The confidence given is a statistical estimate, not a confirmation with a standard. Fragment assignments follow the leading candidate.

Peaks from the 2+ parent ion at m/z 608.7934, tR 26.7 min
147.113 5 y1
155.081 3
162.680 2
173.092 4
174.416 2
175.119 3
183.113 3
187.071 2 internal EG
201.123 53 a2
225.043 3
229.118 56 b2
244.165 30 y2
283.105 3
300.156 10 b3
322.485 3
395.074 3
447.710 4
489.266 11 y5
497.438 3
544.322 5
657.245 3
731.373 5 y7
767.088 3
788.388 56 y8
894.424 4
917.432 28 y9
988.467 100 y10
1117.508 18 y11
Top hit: VEAEGNQSGTPK
Reliability: very strong
Mods: none
Formula: C49H81N15O21
Theoretical neutral mass: 1215.5731 Da
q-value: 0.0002
Neutral mass: 1215.572 Da
Residues the ladder does not order: N6-Q7, S8-T10

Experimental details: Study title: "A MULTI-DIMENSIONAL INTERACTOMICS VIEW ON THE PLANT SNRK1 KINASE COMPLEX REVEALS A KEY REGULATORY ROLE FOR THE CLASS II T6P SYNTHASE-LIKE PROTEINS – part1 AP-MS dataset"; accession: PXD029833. Species: Arabidopsis thaliana. The protease used was trypsin.